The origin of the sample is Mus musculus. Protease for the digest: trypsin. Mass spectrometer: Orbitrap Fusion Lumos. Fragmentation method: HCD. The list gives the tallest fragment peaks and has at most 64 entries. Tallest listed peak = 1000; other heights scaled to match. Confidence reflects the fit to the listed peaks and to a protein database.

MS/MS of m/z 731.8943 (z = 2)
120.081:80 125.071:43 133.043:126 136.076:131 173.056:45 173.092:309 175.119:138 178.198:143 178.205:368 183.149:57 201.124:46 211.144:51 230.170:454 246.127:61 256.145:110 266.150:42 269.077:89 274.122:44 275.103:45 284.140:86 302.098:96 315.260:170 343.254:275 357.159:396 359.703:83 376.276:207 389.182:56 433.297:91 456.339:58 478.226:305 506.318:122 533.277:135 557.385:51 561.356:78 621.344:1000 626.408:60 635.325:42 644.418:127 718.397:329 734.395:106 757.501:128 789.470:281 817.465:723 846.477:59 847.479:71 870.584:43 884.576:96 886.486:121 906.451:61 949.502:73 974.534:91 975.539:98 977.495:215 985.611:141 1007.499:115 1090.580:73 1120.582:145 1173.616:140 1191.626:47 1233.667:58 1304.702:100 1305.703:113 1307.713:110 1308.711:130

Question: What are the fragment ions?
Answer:
173.092	y2
343.254	b1
506.318	b2
621.344	b3
718.397	b4
817.465	b5
977.495	b6
1090.580	b7
1191.626	b8
1173.616	b8-H2O
315.260	a1
789.470	a5
949.502	a6
357.159	PVC(+57.02) internal
133.043	imm. C(cam)
136.076	imm. Y
230.170	whole tag

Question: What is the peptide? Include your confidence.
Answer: (+229.16)-IYDPVC(+57.02)LTVPG (confidence 99%)
Probably mixed in: (+229.16)-LLTSILDSSER/2 at m/z 731.92, with y1 175.119, b2 456.339, y4 478.226, b3 557.385, b4 644.418, b5 757.501, b6 870.584, y8 906.451, b7 985.611, y9 1007.499, y10 1120.582